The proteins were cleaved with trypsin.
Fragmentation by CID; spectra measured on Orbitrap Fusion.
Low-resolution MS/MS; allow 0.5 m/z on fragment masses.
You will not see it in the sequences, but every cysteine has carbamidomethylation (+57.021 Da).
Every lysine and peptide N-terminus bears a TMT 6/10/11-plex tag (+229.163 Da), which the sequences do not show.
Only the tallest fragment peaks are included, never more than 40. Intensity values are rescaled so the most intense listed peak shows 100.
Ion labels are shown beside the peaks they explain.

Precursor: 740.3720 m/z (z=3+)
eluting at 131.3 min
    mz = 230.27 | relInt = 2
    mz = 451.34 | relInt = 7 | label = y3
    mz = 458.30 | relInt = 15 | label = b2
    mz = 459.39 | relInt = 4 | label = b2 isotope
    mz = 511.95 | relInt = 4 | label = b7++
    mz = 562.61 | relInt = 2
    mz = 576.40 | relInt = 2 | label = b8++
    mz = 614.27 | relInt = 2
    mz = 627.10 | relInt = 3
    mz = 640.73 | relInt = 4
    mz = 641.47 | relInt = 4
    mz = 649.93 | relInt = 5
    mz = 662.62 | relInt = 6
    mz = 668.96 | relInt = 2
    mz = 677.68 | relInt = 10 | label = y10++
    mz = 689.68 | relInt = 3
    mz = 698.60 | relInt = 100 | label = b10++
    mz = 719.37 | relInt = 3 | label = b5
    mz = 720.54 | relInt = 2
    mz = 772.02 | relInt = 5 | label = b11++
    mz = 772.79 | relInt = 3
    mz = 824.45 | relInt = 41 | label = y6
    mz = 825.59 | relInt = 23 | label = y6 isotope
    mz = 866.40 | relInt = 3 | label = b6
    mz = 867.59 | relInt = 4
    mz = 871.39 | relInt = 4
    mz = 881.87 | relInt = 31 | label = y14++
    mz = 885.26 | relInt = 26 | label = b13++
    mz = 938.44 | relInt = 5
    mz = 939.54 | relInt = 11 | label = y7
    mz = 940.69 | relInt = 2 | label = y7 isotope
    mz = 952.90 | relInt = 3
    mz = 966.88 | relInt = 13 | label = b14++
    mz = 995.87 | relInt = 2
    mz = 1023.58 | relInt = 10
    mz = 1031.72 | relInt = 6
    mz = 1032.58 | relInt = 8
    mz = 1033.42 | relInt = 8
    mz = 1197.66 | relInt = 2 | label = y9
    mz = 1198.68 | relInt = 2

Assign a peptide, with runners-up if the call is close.
LDGFGFREEDFPEYLR, 99%

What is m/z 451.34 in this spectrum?
m/z 451.34, ion y3, the last 3 residues (YLR), charge 1+.

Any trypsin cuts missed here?
The enzyme failed to cut after R7, giving a count of 1.